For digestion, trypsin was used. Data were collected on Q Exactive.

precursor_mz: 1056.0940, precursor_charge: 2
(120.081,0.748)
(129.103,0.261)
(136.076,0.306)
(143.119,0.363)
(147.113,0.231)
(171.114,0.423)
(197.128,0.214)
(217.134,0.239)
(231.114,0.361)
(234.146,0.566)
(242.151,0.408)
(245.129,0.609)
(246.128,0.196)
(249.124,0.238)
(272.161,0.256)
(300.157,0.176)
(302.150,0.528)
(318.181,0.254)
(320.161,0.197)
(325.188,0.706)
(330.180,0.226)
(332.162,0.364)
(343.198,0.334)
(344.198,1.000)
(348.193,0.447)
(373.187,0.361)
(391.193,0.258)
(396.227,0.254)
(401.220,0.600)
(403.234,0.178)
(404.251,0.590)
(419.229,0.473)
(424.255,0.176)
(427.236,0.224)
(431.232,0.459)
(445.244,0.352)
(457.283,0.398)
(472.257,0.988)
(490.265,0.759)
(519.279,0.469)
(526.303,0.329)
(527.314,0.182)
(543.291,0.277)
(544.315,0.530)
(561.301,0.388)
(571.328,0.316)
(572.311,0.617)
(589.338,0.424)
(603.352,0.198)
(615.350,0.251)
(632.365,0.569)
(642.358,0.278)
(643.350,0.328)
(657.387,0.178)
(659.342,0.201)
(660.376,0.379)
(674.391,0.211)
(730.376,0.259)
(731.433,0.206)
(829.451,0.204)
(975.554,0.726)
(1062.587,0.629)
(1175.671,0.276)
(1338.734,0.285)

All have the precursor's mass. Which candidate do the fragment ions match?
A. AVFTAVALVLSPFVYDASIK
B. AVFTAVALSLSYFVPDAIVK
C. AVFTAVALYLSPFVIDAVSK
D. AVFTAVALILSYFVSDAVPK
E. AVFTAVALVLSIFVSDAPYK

It's C: AVFTAVALYLSPFVIDAVSK. Counting the matched b and y ions gives 8 for A, 8 for B, 16 for C, 8 for D and 8 for E.

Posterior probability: 99%
Fragment annotation:
344.198 internal PFV
472.257 b5-18
490.265 b5
120.081 F immonium
975.554 y9
1062.587 y10
572.311 internal PFVID
245.129 internal PF
401.220 b4-18
404.251 y4
632.365 y6
234.146 y2
302.150 internal FTA-18
419.229 b4
519.279 y5
431.232 internal SPFV
348.193 internal VFT
589.338 b6
171.114 b2
242.151 internal AVA
457.283 internal PFVI
660.376 b7
332.162 internal SPF
143.119 a2
231.114 internal FT-18
445.244 internal LSPF
343.198 internal TAVA
643.350 internal PFVIDA
571.328 b6-18
136.076 Y immonium
1338.734 y12
642.358 b7-18
1175.671 y11
129.103 y1-18
272.161 internal TAV
318.181 b3
217.134 internal PF-28
249.124 internal FT
147.113 y1
330.180 internal VFT-18
731.433 y7
320.161 internal FTA
300.157 internal IDA